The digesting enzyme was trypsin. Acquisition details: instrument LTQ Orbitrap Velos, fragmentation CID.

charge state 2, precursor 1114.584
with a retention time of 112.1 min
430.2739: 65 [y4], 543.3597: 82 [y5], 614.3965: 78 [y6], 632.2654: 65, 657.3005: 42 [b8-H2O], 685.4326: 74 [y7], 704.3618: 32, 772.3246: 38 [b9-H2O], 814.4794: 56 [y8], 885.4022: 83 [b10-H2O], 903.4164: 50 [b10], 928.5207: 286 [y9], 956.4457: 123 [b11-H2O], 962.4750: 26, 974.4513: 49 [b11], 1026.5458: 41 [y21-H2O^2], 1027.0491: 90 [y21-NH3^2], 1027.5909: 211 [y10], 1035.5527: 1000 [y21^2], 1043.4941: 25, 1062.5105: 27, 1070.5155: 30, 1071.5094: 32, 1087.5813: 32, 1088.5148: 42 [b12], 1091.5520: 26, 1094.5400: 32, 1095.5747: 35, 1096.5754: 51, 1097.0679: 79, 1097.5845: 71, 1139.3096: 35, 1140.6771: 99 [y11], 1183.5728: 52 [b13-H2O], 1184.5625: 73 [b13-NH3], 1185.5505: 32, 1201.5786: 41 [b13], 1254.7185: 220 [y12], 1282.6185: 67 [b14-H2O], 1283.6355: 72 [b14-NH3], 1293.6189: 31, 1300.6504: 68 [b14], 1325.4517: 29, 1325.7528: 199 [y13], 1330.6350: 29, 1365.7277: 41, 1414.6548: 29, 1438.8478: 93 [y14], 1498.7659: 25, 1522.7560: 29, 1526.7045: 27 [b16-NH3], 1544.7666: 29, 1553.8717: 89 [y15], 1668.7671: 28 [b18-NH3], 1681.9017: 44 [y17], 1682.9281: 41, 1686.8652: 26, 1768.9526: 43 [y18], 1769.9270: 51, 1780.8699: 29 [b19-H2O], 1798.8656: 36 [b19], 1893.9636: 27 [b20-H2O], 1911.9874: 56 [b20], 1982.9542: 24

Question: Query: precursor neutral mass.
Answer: Take the m/z, subtract 1.00728, multiply what remains by 2, and you get 2227.153 Da.

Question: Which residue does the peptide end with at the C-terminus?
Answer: R = arginine.

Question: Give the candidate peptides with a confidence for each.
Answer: GTPGFSGADLANLVNEAALLAAR
Match confidence: 99%
Not ruled out: n/a

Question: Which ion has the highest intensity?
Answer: Identity of m/z 1035.5527: y21^2 - the last 21 residues (PGFSGADLANLVNEAALLAAR), charge 2+.

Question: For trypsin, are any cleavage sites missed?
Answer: There are none.

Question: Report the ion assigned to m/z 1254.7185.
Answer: m/z 1254.7185 is due to y12, that is, the last 12 residues (NLVNEAALLAAR), charge 1+.

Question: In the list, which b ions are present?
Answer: b10, b11, b12, b13, b14, b19 and b20.